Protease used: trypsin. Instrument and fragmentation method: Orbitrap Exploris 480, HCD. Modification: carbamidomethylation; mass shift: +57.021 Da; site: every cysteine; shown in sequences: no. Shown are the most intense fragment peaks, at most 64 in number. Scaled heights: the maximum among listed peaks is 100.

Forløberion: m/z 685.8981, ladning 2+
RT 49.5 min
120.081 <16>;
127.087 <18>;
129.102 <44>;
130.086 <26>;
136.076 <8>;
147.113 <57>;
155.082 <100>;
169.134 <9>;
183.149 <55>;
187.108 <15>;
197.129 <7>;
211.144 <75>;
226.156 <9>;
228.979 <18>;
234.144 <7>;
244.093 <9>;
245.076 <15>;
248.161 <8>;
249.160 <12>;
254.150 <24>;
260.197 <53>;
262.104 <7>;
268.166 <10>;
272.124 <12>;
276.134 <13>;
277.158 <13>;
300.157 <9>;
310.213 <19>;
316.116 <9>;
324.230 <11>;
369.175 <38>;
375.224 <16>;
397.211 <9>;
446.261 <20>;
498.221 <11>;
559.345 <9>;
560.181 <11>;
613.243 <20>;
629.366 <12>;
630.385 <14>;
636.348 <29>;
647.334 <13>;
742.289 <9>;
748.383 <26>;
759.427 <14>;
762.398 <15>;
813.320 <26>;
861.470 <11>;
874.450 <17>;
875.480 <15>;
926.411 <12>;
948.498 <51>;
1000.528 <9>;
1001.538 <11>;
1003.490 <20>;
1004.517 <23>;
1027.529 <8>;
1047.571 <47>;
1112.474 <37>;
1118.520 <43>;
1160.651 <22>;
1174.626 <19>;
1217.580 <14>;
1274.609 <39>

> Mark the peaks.
147.113 = y1 +K; 248.161 = y2 +T; 647.334 = y6; 748.383 = y7 +T; 861.470 = y8 +I; 948.498 = y9 +S; 1047.571 = y10 +V; 1160.651 = y11 +I; 211.144 = b2 +IP; 324.230 = b3 +I; 129.102 = y1-H2O; 130.086 = y1-NH3; 183.149 = a2; 310.213 = PIV internal

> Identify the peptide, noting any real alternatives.
IPIVSITGENVTK, very strong

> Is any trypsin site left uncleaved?
Zero.

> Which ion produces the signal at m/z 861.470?
m/z 861.470 = y8; the last 8 residues (ITGENVTK), charge 1+.